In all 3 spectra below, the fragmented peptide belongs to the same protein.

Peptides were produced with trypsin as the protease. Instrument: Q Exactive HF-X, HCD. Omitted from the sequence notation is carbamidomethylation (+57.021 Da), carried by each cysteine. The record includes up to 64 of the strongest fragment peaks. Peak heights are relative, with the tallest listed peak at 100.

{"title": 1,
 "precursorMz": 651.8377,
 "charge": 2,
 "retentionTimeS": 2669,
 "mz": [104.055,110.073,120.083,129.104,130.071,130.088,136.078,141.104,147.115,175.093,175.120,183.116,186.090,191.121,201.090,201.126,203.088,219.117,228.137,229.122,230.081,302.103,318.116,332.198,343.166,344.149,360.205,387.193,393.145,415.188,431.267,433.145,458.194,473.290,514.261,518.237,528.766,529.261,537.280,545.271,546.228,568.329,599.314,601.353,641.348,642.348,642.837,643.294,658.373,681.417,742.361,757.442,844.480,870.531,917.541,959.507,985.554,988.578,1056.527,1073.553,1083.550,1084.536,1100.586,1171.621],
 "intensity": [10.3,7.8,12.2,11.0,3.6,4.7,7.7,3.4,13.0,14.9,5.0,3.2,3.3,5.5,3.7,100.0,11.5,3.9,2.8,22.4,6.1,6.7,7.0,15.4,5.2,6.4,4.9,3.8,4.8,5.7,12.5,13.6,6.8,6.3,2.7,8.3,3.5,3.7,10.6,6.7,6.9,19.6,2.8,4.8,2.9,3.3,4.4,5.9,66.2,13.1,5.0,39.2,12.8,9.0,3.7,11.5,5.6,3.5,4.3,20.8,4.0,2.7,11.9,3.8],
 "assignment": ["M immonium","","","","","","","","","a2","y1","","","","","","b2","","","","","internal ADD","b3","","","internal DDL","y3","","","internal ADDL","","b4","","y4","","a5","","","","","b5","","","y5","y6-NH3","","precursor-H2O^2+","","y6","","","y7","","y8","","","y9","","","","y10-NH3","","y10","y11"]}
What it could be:
1. MADDLVGQINAR 99%

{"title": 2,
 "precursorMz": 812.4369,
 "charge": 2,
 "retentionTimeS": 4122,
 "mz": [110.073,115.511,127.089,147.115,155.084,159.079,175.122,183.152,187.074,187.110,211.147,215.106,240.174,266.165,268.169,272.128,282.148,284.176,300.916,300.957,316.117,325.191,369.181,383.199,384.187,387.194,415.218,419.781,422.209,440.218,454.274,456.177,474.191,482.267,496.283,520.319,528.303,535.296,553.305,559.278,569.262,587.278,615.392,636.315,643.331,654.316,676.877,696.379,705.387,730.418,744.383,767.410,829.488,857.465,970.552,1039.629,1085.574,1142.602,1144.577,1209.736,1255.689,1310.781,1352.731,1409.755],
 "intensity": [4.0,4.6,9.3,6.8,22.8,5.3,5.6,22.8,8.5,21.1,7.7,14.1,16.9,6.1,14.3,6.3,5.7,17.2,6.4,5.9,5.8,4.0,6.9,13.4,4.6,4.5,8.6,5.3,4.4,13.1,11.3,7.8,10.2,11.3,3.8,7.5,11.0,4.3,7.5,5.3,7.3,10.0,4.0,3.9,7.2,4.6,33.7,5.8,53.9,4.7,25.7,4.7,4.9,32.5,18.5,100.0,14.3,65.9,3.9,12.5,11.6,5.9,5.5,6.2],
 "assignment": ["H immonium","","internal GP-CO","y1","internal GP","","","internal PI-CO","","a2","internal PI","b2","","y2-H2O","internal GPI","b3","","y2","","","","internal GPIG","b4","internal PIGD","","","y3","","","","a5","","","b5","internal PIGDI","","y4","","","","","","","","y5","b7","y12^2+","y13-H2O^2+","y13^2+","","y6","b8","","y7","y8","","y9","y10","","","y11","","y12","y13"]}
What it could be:
1. DVGPIGDIITDLMHK 99%

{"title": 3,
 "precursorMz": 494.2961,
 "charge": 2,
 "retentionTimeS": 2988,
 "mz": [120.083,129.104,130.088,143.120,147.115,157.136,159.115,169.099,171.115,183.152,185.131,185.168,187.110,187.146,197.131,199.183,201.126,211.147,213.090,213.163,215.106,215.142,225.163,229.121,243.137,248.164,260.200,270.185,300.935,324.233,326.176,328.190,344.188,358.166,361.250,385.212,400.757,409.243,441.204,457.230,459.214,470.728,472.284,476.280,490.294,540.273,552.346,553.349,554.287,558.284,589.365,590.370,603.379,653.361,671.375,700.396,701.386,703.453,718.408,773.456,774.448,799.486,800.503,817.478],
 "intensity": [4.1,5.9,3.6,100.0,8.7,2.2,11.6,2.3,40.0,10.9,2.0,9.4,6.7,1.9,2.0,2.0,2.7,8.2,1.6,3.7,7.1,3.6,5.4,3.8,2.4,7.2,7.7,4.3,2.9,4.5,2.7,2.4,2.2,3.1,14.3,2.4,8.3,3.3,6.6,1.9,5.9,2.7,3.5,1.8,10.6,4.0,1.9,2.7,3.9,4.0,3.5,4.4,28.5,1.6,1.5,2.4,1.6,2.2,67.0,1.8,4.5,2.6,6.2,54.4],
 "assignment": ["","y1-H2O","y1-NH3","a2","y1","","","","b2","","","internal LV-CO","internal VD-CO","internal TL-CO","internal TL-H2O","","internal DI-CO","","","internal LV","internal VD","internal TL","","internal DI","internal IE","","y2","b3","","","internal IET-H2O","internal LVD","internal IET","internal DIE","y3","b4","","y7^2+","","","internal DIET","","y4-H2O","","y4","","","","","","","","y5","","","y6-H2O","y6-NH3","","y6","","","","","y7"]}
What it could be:
1. GLVDIETLK 99%

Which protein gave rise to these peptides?
Toxic anion resistance protein (yaaN, A0A1D2LUV1, Brochothrix thermosphacta).

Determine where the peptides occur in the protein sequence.
MADDLVGQINAR (57-68), DVGPIGDIITDLMHK (99-113), GLVDIETLK (335-343).

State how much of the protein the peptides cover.
Residue count: 36 covered of 389 total (9%).